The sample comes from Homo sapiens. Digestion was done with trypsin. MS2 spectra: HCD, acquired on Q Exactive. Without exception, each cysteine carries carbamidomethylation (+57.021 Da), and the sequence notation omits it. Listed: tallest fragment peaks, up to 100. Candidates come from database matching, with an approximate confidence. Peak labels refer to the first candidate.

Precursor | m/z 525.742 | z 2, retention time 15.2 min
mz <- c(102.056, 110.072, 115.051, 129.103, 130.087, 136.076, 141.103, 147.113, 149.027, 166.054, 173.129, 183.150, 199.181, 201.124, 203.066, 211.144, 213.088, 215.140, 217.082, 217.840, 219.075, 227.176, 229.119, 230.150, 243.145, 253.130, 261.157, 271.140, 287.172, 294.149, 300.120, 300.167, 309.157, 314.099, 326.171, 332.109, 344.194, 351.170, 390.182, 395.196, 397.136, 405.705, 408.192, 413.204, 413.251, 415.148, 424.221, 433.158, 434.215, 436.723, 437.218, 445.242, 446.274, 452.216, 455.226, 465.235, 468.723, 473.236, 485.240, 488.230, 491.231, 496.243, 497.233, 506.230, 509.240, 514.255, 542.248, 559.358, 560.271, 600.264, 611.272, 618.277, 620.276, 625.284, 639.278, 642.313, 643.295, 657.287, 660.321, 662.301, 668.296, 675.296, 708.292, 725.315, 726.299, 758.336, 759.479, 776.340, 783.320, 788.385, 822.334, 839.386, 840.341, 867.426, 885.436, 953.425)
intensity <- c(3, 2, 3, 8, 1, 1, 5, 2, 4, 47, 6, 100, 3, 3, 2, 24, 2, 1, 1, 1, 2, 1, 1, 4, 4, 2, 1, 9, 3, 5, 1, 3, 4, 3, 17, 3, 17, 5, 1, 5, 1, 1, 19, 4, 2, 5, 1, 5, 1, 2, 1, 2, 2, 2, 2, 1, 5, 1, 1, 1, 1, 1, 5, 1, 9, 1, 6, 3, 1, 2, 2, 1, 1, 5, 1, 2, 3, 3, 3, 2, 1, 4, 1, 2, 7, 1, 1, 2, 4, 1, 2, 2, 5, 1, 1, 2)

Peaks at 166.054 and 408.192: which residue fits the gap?
They sit 242.138 apart, and that matches lysine (K) with a diglycine remnant of ubiquitin (residue mass 242.138).

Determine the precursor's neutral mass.
In daltons, 1049.469, from (m/z − 1.00728) × 2.

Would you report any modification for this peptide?
Yes, the peptide carries a diglycine remnant of ubiquitin on K7 and oxidation on M8.

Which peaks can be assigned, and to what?
166.054 [y_1] | 408.192 [y_2] | 509.240 [y_3] | 203.066 [b_2] | 300.120 [b_3] | 413.204 [b_4] | 542.248 [b_5] | 643.295 [b_6] | 885.436 [b_7] | 344.194 [y_2-CH4SO] | 390.182 [y_2-H2O] | 445.242 [y_3-CH4SO] | 491.231 [y_3-H2O] | 620.276 [y_4-H2O] | 395.196 [b_4-H2O] | 625.284 [b_6-H2O] | 867.426 [b_7-H2O] | 434.215 [b_7-H2O^2] | 514.255 [a_5] | 455.226 [internal ETK(gg)-H2O] | 473.236 [internal ETK(gg)] | 102.056 [immonium E]

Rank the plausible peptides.
DSPLETK(gg)M(ox)
Conf.: 0.99

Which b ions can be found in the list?
b2, b3, b4, b5, b6 and b7.

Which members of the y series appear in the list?
y1, y2 and y3.